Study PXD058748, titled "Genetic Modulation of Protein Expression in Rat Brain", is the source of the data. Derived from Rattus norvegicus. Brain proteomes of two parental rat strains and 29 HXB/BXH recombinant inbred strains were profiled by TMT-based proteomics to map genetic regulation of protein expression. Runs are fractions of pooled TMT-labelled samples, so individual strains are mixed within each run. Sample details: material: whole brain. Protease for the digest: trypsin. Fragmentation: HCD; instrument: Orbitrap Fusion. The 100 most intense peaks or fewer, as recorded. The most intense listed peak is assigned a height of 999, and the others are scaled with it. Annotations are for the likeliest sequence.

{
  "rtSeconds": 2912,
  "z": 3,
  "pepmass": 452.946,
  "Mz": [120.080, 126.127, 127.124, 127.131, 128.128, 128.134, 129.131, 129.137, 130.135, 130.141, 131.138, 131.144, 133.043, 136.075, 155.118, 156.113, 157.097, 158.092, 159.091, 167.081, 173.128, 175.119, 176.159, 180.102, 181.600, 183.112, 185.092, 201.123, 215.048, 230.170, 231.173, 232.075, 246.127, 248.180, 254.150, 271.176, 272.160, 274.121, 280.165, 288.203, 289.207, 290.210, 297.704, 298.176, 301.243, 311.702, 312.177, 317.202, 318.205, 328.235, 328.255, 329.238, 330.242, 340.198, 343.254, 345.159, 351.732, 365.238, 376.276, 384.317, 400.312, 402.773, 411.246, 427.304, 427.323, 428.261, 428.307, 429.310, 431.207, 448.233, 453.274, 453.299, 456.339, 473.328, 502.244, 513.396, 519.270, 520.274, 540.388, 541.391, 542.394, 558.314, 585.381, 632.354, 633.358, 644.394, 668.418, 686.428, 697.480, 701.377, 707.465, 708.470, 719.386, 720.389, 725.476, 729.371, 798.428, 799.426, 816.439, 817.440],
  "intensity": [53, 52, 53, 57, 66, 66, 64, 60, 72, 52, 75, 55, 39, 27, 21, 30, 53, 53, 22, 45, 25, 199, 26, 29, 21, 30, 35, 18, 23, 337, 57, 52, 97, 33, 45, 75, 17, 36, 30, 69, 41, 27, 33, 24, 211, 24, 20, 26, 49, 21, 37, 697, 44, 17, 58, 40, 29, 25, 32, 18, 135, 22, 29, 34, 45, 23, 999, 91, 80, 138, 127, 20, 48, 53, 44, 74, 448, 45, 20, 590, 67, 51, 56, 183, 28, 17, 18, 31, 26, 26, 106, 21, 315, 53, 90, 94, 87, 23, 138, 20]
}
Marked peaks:
mz,ion
126.13,reporter ion
127.12,reporter ion
127.13,reporter ion
128.13,reporter ion
128.13,reporter ion
129.13,reporter ion
129.14,reporter ion
130.14,reporter ion
130.14,reporter ion
131.14,reporter ion
131.14,reporter ion
133.04,imm C(cam)
157.10,internal-PS-CO
158.09,y1-NH3+
167.08,internal-PS-H2O
173.13,internal-SL-CO
175.12,y1+
183.11,internal-SL-H2O
185.09,internal-PS
201.12,internal-SL
230.17,whole tag
231.17,whole tag iso1
232.08,internal-AC[Carbamidomethyl]
246.13,internal-C[Carbamidomethyl]L-CO
254.15,internal-SLA-H2O
271.18,y2-NH3+
272.16,internal-SLA
274.12,internal-C[Carbamidomethyl]L
280.17,internal-LPS-H2O
288.20,y2+
298.18,internal-LPS
301.24,a1+
329.24,b1+
330.24,b1+ iso1
345.16,internal-LAC[Carbamidomethyl]
400.31,a2+
428.31,b2+
429.31,b2+ iso1
431.21,y3-NH3+
448.23,y3+
502.24,y4-NH3+
513.40,a3+
519.27,y4+
520.27,y4+ iso1
541.39,b3+
542.39,b3+ iso1
632.35,y5+
633.36,y5+ iso1
697.48,a5+
701.38,y6-H2O+
707.47,b5-H2O+
708.47,b5-H2O+ iso1
719.39,y6+
720.39,y6+ iso1
725.48,b5+
798.43,y7-H2O+
799.43,y7-H2O+ iso1
816.44,y7+
817.44,y7+ iso1
Shortlist: {"[TMT6plex]-VVLPSLAC[Carbamidomethyl]LR": "99%"}
Matched intensity: 83%
Bonds covered: 9 of 9
Protein: 1-phosphatidylinositol 4,5-bisphosphate phosphodiesterase beta-1 (Plcb1, P10687)
Residues: 737-746
Species: Rattus norvegicus
Precursor neutral mass: 1355.816 Da
Stretches of unproven order: none
Further peaks fit a co-eluting peptide: [TMT6plex]-LLETLFVHR [z=3] - y2+ 312.18, y3+ 411.25, b2+ 456.34, y4+ 558.31, b3+ 585.38, b4+ 686.43